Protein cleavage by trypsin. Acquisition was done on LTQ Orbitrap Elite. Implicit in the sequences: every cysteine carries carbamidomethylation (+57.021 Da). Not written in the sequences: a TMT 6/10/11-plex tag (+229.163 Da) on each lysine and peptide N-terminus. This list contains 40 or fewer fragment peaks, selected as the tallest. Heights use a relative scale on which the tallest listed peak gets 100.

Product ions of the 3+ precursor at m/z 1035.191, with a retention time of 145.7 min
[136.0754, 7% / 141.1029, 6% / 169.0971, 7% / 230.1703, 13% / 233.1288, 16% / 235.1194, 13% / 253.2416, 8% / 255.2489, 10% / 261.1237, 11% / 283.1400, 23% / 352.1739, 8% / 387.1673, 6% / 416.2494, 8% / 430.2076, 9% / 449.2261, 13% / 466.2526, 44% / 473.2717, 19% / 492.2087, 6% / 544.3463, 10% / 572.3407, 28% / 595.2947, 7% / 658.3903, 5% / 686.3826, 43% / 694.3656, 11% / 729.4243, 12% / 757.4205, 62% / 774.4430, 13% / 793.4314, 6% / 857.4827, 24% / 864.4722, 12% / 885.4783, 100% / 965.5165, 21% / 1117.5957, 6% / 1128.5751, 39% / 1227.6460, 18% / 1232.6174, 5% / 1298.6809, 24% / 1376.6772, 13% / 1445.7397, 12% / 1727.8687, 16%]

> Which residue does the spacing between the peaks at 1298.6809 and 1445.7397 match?
Measured gap 147.0588 versus residue mass 147.0684: a match to phenylalanine (F).

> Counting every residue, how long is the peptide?
27 residues.

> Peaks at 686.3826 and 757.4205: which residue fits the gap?
The residue matching the gap of 71.0379 is alanine (A), residue mass 71.0371.

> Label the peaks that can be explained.
- 466.2526: y4
- 595.2947: y5 +E
- 694.3656: y6 +V
- 793.4314: y7 +V
- 864.4722: y8 +A
- 965.5165: y9 +T
- 1128.5751: y10 +Y
- 1227.6460: y11 +V
- 1298.6809: y12 +A
- 1445.7397: y13 +F
- 1727.8687: y16 +PAN
- 416.2494: b1 +W
- 473.2717: b2 +G
- 572.3407: b3 +V
- 686.3826: b4 +N
- 757.4205: b5 +A
- 885.4783: b6 +Q
- 1232.6174: b9 +PYS
- 1376.6772: b11 +GS
- 352.1739: y3-NH3
- 449.2261: y4-NH3
- 544.3463: a3
- 658.3903: a4
- 729.4243: a5
- 857.4827: a6
- 141.1029: int. PA-CO
- 169.0971: int. PA
- 233.1288: int. PY-CO
- 235.1194: int. PH
- 261.1237: int. PY
- 283.1400: int. PAN
- 430.2076: int. PANF
- 492.2087: int. PYSGS
- 136.0754: immonium Y
- 230.1703: whole tag

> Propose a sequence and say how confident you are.
WGVNAQPYSGSPANFAVYTAVVEPHGR 99%

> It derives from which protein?
Serine hydroxymethyltransferase (A0A3Q2EBC7), residues 110 to 136.

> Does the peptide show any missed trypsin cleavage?
None present.